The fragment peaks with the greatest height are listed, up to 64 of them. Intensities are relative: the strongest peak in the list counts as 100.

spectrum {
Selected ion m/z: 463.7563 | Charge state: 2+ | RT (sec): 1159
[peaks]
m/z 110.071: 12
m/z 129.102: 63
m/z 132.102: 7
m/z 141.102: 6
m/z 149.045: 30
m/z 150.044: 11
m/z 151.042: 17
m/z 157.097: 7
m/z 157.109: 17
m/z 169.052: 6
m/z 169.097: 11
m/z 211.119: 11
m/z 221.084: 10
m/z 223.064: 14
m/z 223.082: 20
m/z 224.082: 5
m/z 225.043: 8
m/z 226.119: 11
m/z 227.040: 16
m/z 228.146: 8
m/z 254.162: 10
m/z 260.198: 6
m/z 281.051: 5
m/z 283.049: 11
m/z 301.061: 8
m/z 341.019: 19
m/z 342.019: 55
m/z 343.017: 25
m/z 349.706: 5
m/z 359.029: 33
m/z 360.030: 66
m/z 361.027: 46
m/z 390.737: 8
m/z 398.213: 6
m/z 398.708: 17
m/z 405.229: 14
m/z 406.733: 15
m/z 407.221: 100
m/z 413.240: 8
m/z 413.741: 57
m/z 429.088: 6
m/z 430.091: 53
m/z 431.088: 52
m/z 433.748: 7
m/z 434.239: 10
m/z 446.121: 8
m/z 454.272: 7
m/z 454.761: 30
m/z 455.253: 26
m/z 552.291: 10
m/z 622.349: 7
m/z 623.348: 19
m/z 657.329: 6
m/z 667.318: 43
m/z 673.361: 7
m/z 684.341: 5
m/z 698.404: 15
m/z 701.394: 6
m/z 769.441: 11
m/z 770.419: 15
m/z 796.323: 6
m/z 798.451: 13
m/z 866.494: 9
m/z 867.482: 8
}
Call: RPPGGSDKL (good, 90%)
Elemental formula: C39H67N13O13; Monoisotopic mass: 925.4981 Da; Intensity explained: 7%; Backbone bonds with an ion: 4 of 8; Source protein: Mediator of RNA polymerase II transcription subunit 1 (MED1, Q15648); Location: 1197-1205; Precursor neutral mass: 925.498 Da; Stretches of unproven order: R1-P2, P3-S6
Labelled peaks:
| m/z | ion |
|---|---|
| 132.102 | y1 |
| 260.198 | y2 |
| 673.361 | y7 |
| 254.162 | b2 |
| 552.291 | b6 |
| 667.318 | b7 |
| 398.213 | b8(2+) |

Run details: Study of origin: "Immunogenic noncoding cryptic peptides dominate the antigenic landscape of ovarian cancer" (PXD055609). The sample was taken from Homo sapiens. Tumor tissue or ascites cells lysed in detergent buffer, precleared on Protein A-Sepharose, HLA class I-peptide complexes immunoaffinity-enriched, peptides eluted with 1% TFA and C18 stage-tip purified; LC-MS/MS on Orbitrap Eclipse, searched against RNA-seq-derived noncoding database. Sample details: clinical group: metastatic ovarian cancer; extract: HLA class I immunopeptidome. Take into account that no protease digestion was applied to these peptides. Measured on Orbitrap Eclipse (HCD).